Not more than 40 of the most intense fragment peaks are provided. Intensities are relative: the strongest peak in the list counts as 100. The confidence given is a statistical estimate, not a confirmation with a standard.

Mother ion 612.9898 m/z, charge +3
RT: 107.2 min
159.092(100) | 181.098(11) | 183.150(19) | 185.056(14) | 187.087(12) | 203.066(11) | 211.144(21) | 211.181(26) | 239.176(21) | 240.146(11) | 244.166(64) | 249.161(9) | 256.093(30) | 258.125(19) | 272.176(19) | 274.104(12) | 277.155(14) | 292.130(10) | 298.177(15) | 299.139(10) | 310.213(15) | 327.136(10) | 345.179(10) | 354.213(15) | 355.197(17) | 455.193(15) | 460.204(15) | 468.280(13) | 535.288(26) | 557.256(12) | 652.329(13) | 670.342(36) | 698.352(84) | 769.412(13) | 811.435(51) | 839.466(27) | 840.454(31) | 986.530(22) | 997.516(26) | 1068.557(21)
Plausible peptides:
1) N[Deamidated]SAVSPLVAWIYYQPK, probability 0.99
Matched intensity: 82%; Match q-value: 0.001; Residues the ladder does not order: N1-S2, V4-S5, Y13-Q14, P15-K16
Fragment matches: 244.17: y2, 535.29: y4, 698.35: y5, 811.44: y6, 997.52: y7, 1068.56: y8, 203.07: b2, 274.10: b3, 460.20: b5, 557.26: b6, 670.34: b7, 769.41: b8, 840.45: b9, 354.21: y3-H2O, 355.20: y3-NH3, 185.06: b2-H2O, 256.09: b3-H2O, 652.33: b7-H2O, 183.15: int PL-CO, 211.14: int PL, 249.16: int IY-CO, 258.13: int AW, 277.16: int IY, 292.13: int YQ, 298.18: int SPL, 299.14: int YY-CO, 310.21: int PLV, 327.14: int YY, 345.18: int SAVS, 455.19: int YYQ, 159.09: imm W

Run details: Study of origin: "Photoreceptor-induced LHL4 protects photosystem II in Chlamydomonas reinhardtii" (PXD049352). The sample material stems from Chlamydomonas reinhardtii. Proteins were subjected to digestion with trypsin. Instrument | Orbitrap Exploris 480.